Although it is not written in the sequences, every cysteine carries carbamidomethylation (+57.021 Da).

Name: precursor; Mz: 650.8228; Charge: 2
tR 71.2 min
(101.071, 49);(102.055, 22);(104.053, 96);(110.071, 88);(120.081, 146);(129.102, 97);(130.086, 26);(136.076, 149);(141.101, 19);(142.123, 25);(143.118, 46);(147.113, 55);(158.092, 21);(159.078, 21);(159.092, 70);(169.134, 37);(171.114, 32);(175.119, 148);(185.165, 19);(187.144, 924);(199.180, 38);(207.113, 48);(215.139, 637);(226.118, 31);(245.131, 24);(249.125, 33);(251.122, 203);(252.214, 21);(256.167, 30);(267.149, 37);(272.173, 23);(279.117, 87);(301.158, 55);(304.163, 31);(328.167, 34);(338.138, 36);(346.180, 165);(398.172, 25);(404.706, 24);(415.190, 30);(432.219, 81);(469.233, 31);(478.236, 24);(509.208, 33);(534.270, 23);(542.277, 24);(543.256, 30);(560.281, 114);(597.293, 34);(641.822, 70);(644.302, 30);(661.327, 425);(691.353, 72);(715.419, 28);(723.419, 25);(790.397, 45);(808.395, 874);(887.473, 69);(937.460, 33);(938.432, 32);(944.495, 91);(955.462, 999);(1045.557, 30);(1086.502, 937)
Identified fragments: 175.119 [y1], 304.163 [y2], 432.219 [y3], 560.281 [y4], 661.327 [y5], 808.395 [y6], 404.706 [y6++], 955.462 [y7], 478.236 [y7++], 1086.502 [y8], 215.139 [b2], 346.180 [b3], 158.092 [y1-NH3], 415.190 [y3-NH3], 543.256 [y4-NH3], 644.302 [y5-NH3], 937.460 [y7-H2O], 938.432 [y7-NH3], 469.233 [y7-H2O++], 328.167 [b3-H2O], 187.144 [a2], 641.822 [parent-H2O++], 245.131 [int. LM], 249.125 [int. FT], 251.122 [int. MF-CO], 279.117 [int. MF], 101.071 [Q immonium], 102.055 [E immonium], 104.053 [M immonium], 120.081 [F immonium]
What it could be:
1. TLMFFTQQER | 99%
Mods: none | Molecular formula: C58H89N15O17S | Precursor error: +2.2 ppm | Bond coverage: 8 of 9 | Protein: K Homology domain-containing protein (TGME49_209210, S8FEY2) | Position in protein: 312-321 | Organism: Toxoplasma gondii | Order not shown by the fragments: T1-L2

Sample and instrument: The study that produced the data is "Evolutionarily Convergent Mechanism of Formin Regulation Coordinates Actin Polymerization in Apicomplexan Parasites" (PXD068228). Biological source: Toxoplasma gondii ME49. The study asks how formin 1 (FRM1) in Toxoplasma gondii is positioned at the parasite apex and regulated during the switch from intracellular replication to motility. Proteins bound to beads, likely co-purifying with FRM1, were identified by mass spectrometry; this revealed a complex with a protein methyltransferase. Recorded for this sample: strain: ME49; extract: in-gel tryptic digest. Digestion was done with trypsin. The instrument was Orbitrap Eclipse.